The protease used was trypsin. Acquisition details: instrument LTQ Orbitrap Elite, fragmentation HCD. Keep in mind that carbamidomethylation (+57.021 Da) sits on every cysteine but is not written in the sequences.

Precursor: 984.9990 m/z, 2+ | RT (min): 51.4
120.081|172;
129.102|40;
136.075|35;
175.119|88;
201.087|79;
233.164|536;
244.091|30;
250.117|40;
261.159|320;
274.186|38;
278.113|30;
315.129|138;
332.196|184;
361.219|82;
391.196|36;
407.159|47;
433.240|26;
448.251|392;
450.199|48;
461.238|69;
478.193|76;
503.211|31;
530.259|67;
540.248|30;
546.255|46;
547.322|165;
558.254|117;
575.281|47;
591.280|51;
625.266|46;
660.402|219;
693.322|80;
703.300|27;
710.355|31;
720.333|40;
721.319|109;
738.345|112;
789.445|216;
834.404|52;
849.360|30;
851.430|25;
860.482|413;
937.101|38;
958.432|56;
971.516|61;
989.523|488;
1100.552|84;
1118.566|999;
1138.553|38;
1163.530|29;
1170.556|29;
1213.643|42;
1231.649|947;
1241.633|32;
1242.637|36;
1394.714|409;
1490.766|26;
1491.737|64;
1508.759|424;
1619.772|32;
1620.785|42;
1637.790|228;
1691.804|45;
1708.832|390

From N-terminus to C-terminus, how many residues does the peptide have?
The peptide is 17 residues long.

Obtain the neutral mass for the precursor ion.
1967.983 Da, which is the difference m/z − 1.00728 multiplied by 2.

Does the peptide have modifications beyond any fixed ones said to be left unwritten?
No, none.

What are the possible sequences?
FIAENYLEEAELVSSVR [confident]

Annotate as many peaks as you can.
120.08 is imm F, 136.08 is imm Y, 175.12 is y(1), 201.09 is internal-AE, 233.16 is a(2), 244.09 is internal-EN, 250.12 is internal-NY-28, 261.16 is b(2), 274.19 is y(2), 278.11 is internal-NY, 315.13 is internal-AEN, 332.20 is b(3), 361.22 is y(3), 391.20 is internal-NYL, 433.24 is a(4), 448.25 is y(4), 461.24 is b(4), 478.19 is internal-AENY, 547.32 is y(5), 558.25 is b(5)-17, 575.28 is b(5), 660.40 is y(6), 720.33 is b(6)-18, 721.32 is b(6)-17, 738.35 is b(6), 789.45 is y(7), 834.40 is b(7)-17, 851.43 is b(7), 860.48 is y(8), 971.52 is y(9)-18, 989.52 is y(9), 1100.55 is y(10)-18, 1118.57 is y(10), 1163.53 is b(10)-17, 1213.64 is y(11)-18, 1231.65 is y(11), 1394.71 is y(12), 1491.74 is y(13)-17, 1508.76 is y(13), 1620.79 is y(14)-17, 1637.79 is y(14), 1691.80 is y(15)-17, 1708.83 is y(15)

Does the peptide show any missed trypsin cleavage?
Zero missed sites.

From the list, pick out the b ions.
b2, b3, b4, b5, b6 and b7.

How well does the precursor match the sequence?
Calc. m/z 984.9993, error -0.3 ppm.

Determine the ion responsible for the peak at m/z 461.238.
m/z 461.238 is due to b(4), that is, the first 4 residues (FIAE), charge 1+.